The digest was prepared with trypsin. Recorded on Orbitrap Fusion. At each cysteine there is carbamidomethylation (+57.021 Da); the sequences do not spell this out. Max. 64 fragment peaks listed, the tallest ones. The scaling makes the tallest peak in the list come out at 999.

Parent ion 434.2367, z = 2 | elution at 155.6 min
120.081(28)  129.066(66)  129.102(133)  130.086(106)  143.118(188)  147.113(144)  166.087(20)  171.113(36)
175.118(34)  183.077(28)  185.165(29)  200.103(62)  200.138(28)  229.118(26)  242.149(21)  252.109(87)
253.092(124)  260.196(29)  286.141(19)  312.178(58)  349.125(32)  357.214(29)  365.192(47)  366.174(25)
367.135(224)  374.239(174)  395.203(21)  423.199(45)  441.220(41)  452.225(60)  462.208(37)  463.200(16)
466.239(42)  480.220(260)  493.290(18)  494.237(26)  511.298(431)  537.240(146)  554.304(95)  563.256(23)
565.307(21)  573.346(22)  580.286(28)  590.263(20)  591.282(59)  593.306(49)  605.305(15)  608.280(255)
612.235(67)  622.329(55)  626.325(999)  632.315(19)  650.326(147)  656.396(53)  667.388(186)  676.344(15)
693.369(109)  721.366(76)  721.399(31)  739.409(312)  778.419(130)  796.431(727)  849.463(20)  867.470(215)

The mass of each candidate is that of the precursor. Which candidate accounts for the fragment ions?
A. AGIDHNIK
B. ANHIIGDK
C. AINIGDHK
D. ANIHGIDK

A, sequence AGIDHNIK. Matched b and y ions by option: 12 for A, 3 for B, 3 for C and 3 for D.

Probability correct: 99%
Identified fragments: b_2 (129.066), y_1-H2O (129.102), y_1-NH3 (130.086), int(GI-CO) (143.118), y_1 (147.113), int(GI) (171.113), int(ID) (229.118), b_3 (242.149), int(HN) (252.109), int(DH) (253.092), y_2 (260.196), int(GID) (286.141), y_3-NH3 (357.214), int(HNI) (365.192), int(IDH) (366.174), int(DHN) (367.135), y_3 (374.239), int(GIDH) (423.199), a_5 (466.239), int(IDHN) (480.220), y_4-H2O (493.290), b_5 (494.237), y_4 (511.298), a_6 (580.286), b_6-H2O (590.263), b_6 (608.280), y_5 (626.325), a_7 (693.369), b_7 (721.366), y_6-H2O (721.399), y_6 (739.409), y_7-H2O (778.419), y_7 (796.431), precursor (867.470)